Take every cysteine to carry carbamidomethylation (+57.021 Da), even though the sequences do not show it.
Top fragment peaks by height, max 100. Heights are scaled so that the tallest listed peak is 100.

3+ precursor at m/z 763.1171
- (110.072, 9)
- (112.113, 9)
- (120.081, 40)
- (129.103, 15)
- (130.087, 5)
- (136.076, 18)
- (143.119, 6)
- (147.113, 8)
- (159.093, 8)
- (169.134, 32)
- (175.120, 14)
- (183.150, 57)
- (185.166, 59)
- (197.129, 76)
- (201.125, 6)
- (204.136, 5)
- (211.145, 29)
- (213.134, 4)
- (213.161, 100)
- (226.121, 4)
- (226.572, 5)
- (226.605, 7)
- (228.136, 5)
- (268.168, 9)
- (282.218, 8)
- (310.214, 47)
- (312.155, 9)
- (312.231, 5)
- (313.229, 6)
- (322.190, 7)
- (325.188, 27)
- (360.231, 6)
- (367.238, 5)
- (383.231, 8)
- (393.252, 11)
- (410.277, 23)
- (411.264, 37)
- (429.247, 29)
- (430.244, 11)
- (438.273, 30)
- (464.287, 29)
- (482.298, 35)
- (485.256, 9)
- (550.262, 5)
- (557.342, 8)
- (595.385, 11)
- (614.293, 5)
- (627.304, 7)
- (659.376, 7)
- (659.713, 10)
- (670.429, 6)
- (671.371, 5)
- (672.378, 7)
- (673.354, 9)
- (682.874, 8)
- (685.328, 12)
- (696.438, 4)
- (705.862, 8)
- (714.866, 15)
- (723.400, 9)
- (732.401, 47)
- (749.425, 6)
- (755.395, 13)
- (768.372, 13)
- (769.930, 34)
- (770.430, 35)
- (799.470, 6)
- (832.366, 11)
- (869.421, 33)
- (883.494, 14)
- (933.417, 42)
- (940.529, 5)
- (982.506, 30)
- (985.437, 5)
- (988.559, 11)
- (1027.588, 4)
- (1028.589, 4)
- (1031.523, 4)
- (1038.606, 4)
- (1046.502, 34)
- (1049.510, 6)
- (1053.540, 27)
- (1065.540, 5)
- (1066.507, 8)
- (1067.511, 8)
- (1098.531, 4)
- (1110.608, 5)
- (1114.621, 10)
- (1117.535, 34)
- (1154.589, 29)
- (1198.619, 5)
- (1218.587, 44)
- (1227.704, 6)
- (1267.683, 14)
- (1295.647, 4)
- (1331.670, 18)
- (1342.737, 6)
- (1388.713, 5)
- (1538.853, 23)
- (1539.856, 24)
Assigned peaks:
y1 +K 147.11
y2 +G 204.14
y4 +PQ 429.25
y5 +K 557.34
y6 +L 670.43
y7 +E 799.47
y9 +DL 1027.59
y10 +S 1114.62
y11 +L 1227.70
y12 +D 1342.74
y14 +PV 1538.85
y14^2+ 769.93
y17^2+ +GGI 883.49
y19^2+ +PI 988.56
y19^3+ 659.38
b2 +IV 213.16
b3 +V 312.23
y1-18 129.10
y1-17 130.09
a2 185.17
int. IGG 228.14
int. PIG 268.17
int. VPI 310.21
int. PVD 312.16
int. PIGG 325.19
int. VPIG 367.24
int. PIGGI 438.27
int. PVDLSD 627.30
y19^3+ 13C 659.71
y14^2+ 13C 770.43
y9 13C 1028.59
y14 13C 1539.86
Top candidate: IVVPIGGIPVDLSDLELKPQGK 99%
Mods: none
Calculated monoisotopic mass: 2286.3199 Da
Precursor mass error: +4.2 ppm
Explained intensity: 35%
Bond coverage: 14 of 21
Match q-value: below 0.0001
Precursor neutral mass: 2286.329 Da

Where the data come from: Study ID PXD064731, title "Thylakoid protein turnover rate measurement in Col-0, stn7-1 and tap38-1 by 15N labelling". Taxonomy: Arabidopsis thaliana. Recorded for this sample: strain: Col-0; genotype: wild type; treatment: 15N metabolic labelling. The proteins were cleaved with trypsin. Mass spectrometer Orbitrap Exploris 240, fragmentation HCD.